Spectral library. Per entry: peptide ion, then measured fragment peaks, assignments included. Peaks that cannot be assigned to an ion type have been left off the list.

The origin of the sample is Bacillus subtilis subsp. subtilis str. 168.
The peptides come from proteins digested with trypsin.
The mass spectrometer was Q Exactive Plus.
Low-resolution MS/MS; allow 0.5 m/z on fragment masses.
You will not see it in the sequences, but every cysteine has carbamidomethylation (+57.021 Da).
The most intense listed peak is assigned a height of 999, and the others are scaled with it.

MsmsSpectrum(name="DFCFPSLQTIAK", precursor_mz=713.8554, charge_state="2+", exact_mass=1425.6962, MZ=np.array([263.09, 423.30, 432.28, 560.43, 570.16, 582.85, 760.53, 839.56, 857.50, 858.54, 995.61, 1004.48, 1005.57, 1164.51, 1209.40, 1280.65]), ab=np.array([20, 188, 16, 32, 109, 181, 26, 20, 999, 42, 23, 330, 13, 35, 58, 31]), ion=["b(2)", "b(3)", "y(4)", "y(5)", "b(4)", "y(10)^2+", "y(7)", "y(8)-H2O", "y(8)", "y(8) isotope", "b(8)", "y(9)", "y(9) isotope", "y(10)", "b(10)", "b(11)"])
Chance of being right: 99%

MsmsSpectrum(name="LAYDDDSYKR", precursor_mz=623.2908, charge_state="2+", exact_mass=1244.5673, MZ=np.array([175.30, 303.22, 335.04, 392.22, 449.96, 466.49, 531.51, 553.48, 566.86, 668.51, 669.55, 693.42, 765.56, 783.50, 784.52, 880.62, 898.53, 899.54, 1061.62, 1062.72]), ab=np.array([17, 23, 25, 103, 84, 40, 999, 201, 242, 223, 49, 14, 25, 218, 60, 20, 279, 95, 244, 135]), ion=["y(1)", "y(2)", "y(5)^2+", "y(6)^2+", "y(7)^2+", "y(3)", "y(8)^2+", "y(4)", "y(9)^2+", "y(5)", "y(5) isotope", "b(6)", "y(6)-H2O", "y(6)", "y(6) isotope", "y(7)-H2O", "y(7)", "y(7) isotope", "y(8)", "y(8) isotope"])
Chance of being right: 99%

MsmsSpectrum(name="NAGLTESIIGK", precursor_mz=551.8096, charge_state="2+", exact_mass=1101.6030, MZ=np.array([158.13, 169.15, 186.03, 204.07, 226.05, 243.06, 317.36, 328.22, 356.12, 357.11, 440.22, 457.09, 494.83, 500.20, 517.24, 586.26, 646.45, 647.49, 673.33, 729.40, 747.49, 748.51, 769.46, 786.21, 860.48, 861.53, 882.45, 899.38, 917.56, 918.63]), ab=np.array([26, 53, 177, 110, 44, 255, 87, 77, 236, 13, 44, 75, 51, 47, 117, 12, 187, 20, 32, 22, 999, 90, 37, 35, 152, 27, 82, 234, 634, 75]), ion=["a(2)", "b(2)-NH3", "b(2)", "y(2)", "b(3)-NH3", "b(3)", "y(3)", "a(4)", "b(4)", "b(4) isotope", "b(5)-NH3", "b(5)", "y(10)^2+", "y(5)-NH3", "y(5)", "b(6)", "y(6)", "y(6) isotope", "b(7)", "y(7)-H2O", "y(7)", "y(7) isotope", "b(8)-NH3", "b(8)", "y(8)", "y(8) isotope", "b(9)-NH3", "b(9)", "y(9)", "y(9) isotope"])
Chance of being right: 99%

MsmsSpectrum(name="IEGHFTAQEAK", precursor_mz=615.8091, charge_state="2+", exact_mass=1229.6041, MZ=np.array([215.06, 218.20, 243.09, 329.32, 409.37, 466.52, 494.81, 546.22, 559.65, 584.37, 647.40, 648.27, 685.44, 776.41, 794.39, 795.49, 884.34, 988.59, 989.57, 1013.50, 1014.59]), ab=np.array([31, 245, 84, 94, 206, 295, 999, 195, 390, 403, 479, 170, 127, 103, 883, 318, 85, 353, 178, 383, 113]), ion=["a(2)", "y(2)", "b(2)", "y(3)-H2O", "a(4)", "y(8)^2+", "y(9)^2+", "y(5)", "y(10)^2+", "b(5)", "y(6)", "y(6) isotope", "b(6)", "y(7)-H2O", "y(7)", "y(7) isotope", "b(8)", "y(9)", "y(9) isotope", "b(9)", "b(9) isotope"])
Chance of being right: 99%

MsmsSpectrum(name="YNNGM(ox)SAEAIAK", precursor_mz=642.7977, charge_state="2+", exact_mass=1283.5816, MZ=np.array([218.17, 278.16, 331.33, 375.24, 384.28, 402.35, 504.47, 531.24, 602.23, 689.38, 690.48, 818.49, 836.50, 865.27, 866.29, 893.39, 894.46, 954.31, 1007.49, 1008.59, 1050.48, 1067.45, 1068.31, 1138.52]), ab=np.array([263, 342, 113, 145, 87, 214, 61, 234, 399, 528, 111, 74, 309, 75, 91, 530, 77, 73, 999, 198, 319, 254, 132, 75]), ion=["y(2)", "b(2)", "y(3)", "b(3)-NH3", "y(4)-H2O", "y(4)", "y(10)^2+", "y(5)", "y(6)", "y(7)", "y(7) isotope", "y(8)-H2O", "y(8)", "b(8)-H2O", "b(8)-NH3", "y(9)", "y(9) isotope", "b(9)", "y(10)", "y(10) isotope", "b(10)-NH3", "b(10)", "b(10) isotope", "b(11)"])
Chance of being right: 99%

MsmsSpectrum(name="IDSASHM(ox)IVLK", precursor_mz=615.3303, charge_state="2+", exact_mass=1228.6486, MZ=np.array([229.23, 242.09, 260.27, 298.26, 316.13, 341.23, 359.19, 369.02, 387.22, 457.86, 472.41, 492.48, 501.32, 549.84, 558.83, 739.45, 756.38, 757.42, 843.48, 844.53, 853.40, 871.40, 914.51, 915.55, 952.36, 970.38, 983.62, 1001.53, 1002.53, 1065.59, 1083.46, 1084.54, 1098.53, 1116.50, 1117.41]), ab=np.array([84, 150, 145, 78, 34, 147, 154, 147, 29, 104, 33, 999, 767, 208, 107, 46, 170, 23, 758, 156, 116, 98, 295, 41, 124, 80, 48, 594, 61, 95, 49, 26, 51, 189, 28]), ion=["b(2)", "y(2)-H2O", "y(2)", "b(3)-H2O", "b(3)", "y(3)-H2O", "y(3) or a(4)", "b(4)-H2O", "b(4)", "y(8)^2+", "y(4)", "y(9)-H2O^2+", "y(9)^2+", "y(10)-H2O^2+", "y(10)^2+", "y(6)-NH3", "y(6)", "y(6) isotope", "y(7)", "y(7) isotope", "b(8)-H2O", "b(8)", "y(8)", "y(8) isotope", "b(9)-H2O", "b(9)", "y(9)-H2O", "y(9)", "y(9) isotope", "b(10)-H2O", "b(10)", "b(10) isotope", "y(10)-H2O", "y(10)", "y(10) isotope"])
Chance of being right: 99%